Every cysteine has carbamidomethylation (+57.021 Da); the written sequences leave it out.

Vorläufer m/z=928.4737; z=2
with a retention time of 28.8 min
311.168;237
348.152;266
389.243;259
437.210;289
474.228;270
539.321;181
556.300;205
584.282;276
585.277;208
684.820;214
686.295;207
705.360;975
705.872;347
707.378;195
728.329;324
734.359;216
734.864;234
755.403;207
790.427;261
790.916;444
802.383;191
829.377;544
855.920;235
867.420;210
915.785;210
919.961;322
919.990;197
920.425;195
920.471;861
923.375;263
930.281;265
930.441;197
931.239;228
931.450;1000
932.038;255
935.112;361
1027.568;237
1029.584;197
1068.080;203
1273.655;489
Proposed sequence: FEAVHSGTPVTNNLLEK
Confidence: 99%
Could also be: n/a
Calculated mass: 1854.9476 Da; Precursor mass error: -7.9 ppm; Share of listed intensity explained: 39%; Bond coverage: 8 of 16; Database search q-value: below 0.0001
Fragment annotation: b(3) = 348.152, y(3) = 389.243, int(EAVH) = 437.210, y(10)-17^2 = 556.300, b(5) = 584.282, y(13)^2 = 705.360, b(7) = 728.329, b(14)^2 = 734.359, b(14)^2 iso1 = 734.864, y(15)^2 = 790.427, b(15)^2 = 790.916, b(8) = 829.377, precursor-17^2 = 919.961, y(9) = 1027.568

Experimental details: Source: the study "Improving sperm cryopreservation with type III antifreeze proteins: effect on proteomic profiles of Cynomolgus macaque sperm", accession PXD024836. Sample conditions: organism: Macaca fascicularis; material: sperm. Enzyme: trypsin. The mass spectrometer was timsTOF Pro.